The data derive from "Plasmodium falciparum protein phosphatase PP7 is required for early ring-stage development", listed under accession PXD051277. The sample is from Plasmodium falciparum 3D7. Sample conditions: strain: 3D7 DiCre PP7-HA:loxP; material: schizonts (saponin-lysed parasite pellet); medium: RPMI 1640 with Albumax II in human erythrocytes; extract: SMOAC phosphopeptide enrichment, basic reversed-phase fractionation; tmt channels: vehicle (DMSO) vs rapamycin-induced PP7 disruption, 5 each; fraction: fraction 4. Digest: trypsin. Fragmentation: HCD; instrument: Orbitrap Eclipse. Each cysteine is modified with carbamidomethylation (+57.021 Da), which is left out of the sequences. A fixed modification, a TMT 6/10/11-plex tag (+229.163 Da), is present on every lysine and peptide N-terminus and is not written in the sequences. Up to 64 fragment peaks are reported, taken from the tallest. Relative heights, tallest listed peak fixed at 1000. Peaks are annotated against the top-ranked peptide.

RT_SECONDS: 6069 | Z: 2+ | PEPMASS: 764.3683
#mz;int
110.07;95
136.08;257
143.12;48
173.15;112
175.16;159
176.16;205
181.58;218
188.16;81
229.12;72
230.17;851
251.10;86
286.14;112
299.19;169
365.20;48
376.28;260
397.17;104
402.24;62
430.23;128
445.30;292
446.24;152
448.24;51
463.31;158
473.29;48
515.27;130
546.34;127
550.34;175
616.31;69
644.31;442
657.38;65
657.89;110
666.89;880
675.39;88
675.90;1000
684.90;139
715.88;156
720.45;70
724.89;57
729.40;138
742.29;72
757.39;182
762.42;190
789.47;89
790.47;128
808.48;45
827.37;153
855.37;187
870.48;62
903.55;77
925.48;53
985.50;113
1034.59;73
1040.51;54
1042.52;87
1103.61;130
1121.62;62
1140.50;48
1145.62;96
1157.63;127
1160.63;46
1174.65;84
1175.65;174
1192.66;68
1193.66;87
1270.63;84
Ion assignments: tag ion 230.17 | y1 376.28 | b1 397.17 | b2-H3PO4 430.23 | y2-H2O 445.30 | y2 463.31 | y3 550.34 | y5 720.45 | y6-H3PO4 789.47
Best hit: S[Phospho]MIS[Phospho]GISSK
Est. probability: 90%
Lower-ranked matches: none found
Elemental formula: C53[13C]8H110N12[15N]2O24P2S; Intensity explained: 21%; Protein: Plasma membrane resident transporter 1 (PMRT1, Q8II12); Residues: 3-11; Protein's organism: Plasmodium falciparum; Precursor neutral mass: 1526.722 Da; Order not shown by the fragments: M2-S4, G5-I6